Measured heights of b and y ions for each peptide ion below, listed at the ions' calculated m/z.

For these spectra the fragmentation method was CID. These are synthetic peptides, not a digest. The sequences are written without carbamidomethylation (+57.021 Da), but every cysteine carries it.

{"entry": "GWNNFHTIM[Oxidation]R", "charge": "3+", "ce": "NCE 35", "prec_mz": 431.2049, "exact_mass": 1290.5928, "mzs": [175.1190, 218.1228, 244.1080, 322.1544, 337.1761, 358.1510, 378.6642, 410.7104, 435.2384, 467.7318, 472.1939, 524.7533, 536.2861, 617.7929, 619.2623, 673.3450, 756.3212, 820.4134, 1048.4993], "intensities": [1, 1, 18, 1, 1, 1, 1, 6, 1, 8, 1, 100, 1, 1, 1, 1, 1, 1, 1], "ann": ["y1", "y3²⁺", "b2", "y2", "y5²⁺", "b3", "b6²⁺", "y6²⁺", "y3", "y7²⁺", "b4", "y8²⁺", "y4", "y9²⁺", "b5", "y5", "b6", "y6", "y8"]}

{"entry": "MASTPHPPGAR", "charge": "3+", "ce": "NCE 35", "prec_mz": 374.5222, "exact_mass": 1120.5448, "mzs": [152.0924, 175.1190, 203.0849, 246.1561, 249.1452, 290.1169, 303.1775, 313.1418, 317.6746, 361.6682, 366.2010, 400.2303, 410.1945, 416.7249, 438.7053, 460.2408, 474.2238, 488.2173, 495.7594, 497.2831, 625.2762], "intensities": [1, 15, 14, 1, 12, 2, 13, 4, 2, 1, 16, 1, 1, 3, 1, 98, 2, 2, 100, 14, 2], "ann": ["y3²⁺", "y1", "b2", "y2", "y5²⁺", "b3", "y3", "b6²⁺", "y6²⁺", "b7²⁺", "y7²⁺", "y4", "b8²⁺", "y8²⁺", "b9²⁺", "y9²⁺", "b10²⁺", "b5", "y10²⁺", "y5", "b6"]}

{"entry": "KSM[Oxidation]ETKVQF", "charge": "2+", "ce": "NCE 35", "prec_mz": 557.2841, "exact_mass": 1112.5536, "mzs": [166.0863, 216.1343, 246.6098, 261.1577, 294.1448, 297.1336, 311.6816, 361.1811, 363.1697, 376.2029, 393.2133, 410.7153, 449.7206, 474.7446, 492.2122, 493.2366, 521.3082, 593.2599, 622.3559, 721.3549, 751.3985, 820.4233, 898.4339, 948.4819, 985.4659], "intensities": [6, 6, 1, 1, 36, 1, 1, 5, 7, 17, 25, 10, 7, 96, 22, 20, 20, 27, 32, 40, 14, 77, 19, 10, 100], "ann": ["y1", "b2", "b4²⁺", "y4²⁺", "y2", "b5²⁺", "y5²⁺", "b6²⁺", "b3", "y6²⁺", "y3", "b7²⁺", "y7²⁺", "b8²⁺", "b4", "y8²⁺", "y4", "b5", "y5", "b6", "y6", "b7", "y7", "b8", "y8"]}

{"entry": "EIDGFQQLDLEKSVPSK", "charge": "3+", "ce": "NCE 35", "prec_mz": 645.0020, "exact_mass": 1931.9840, "mzs": [234.1448, 243.1339, 323.2001, 331.1976, 358.1609, 387.7214, 415.1823, 430.2660, 444.2635, 501.7769, 517.2980, 558.3190, 622.3483, 686.3776, 690.3093, 708.8539, 752.3699, 759.9117, 774.4356, 788.4225, 801.9041, 818.3679, 845.9360, 850.4305, 893.9465, 902.4780, 931.4520, 1002.5466, 1046.4789, 1159.5630], "intensities": [1, 2, 1, 4, 1, 1, 1, 1, 3, 16, 6, 24, 28, 100, 1, 1, 1, 17, 1, 30, 1, 1, 44, 1, 1, 1, 1, 1, 1, 1], "ann": ["y2", "b2", "y6²⁺", "y3", "b3", "y7²⁺", "b4", "y4", "y8²⁺", "y9²⁺", "y5", "y10²⁺", "y11²⁺", "y12²⁺", "b6", "b12²⁺", "b13²⁺", "y13²⁺", "y7", "y14²⁺", "b14²⁺", "b7", "y15²⁺", "b15²⁺", "b16²⁺", "y16²⁺", "b8", "y9", "b9", "b10"]}

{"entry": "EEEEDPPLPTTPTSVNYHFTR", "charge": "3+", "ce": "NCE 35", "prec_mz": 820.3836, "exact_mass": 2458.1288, "mzs": [259.0925, 276.1666, 280.6506, 388.1351, 419.2037, 423.2350, 512.2540, 517.1777, 560.2939, 611.3042, 632.2046, 661.8280, 712.3519, 723.3573, 729.2574, 760.8782, 826.3101, 837.4002, 865.9467, 914.4730, 936.4686, 939.3942, 971.9865, 1036.5078, 1092.4921, 1101.0291, 1124.5483, 1137.4946, 1165.5504, 1221.6011, 1238.5424, 1436.6427, 1520.7493, 1523.6748], "intensities": [1, 1, 1, 1, 1, 1, 1, 1, 1, 8, 9, 2, 2, 1, 1, 53, 1, 1, 8, 100, 1, 7, 17, 5, 1, 4, 1, 1, 1, 1, 1, 1, 1, 1], "ann": ["b2", "y2", "y4²⁺", "b3", "y6²⁺", "y3", "y8²⁺", "b4", "y4", "y10²⁺", "b5", "y11²⁺", "y12²⁺", "y5", "b6", "y13²⁺", "b7", "y6", "y15²⁺", "y16²⁺", "y7", "b8", "y17²⁺", "y18²⁺", "b19²⁺", "y19²⁺", "y9", "b10", "y20²⁺", "y10", "b11", "b13", "y13", "b14"]}

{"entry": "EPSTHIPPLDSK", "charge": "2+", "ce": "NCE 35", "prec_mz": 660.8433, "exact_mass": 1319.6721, "mzs": [227.1026, 234.1448, 314.1347, 333.1663, 349.1718, 385.2263, 415.1823, 430.2191, 453.7558, 462.2558, 504.2797, 544.2745, 547.7957, 552.2413, 559.3086, 587.7906, 596.3220, 656.3614, 665.3253, 762.3781, 769.4454, 859.4308, 906.5043, 972.5149, 1007.5520, 1087.5419, 1094.5841, 1174.5739, 1191.6368], "intensities": [3, 93, 15, 2, 14, 20, 18, 6, 11, 11, 14, 15, 47, 22, 35, 20, 100, 21, 3, 5, 49, 3, 16, 9, 7, 54, 7, 14, 3], "ann": ["b2", "y2", "b3", "b6²⁺", "y3", "y7²⁺", "b4", "b8²⁺", "y8²⁺", "y4", "y9²⁺", "b10²⁺", "y10²⁺", "b5", "y5", "b11²⁺", "y11²⁺", "y6", "b6", "b7", "y7", "b8", "y8", "b9", "y9", "b10", "y10", "b11", "y11"]}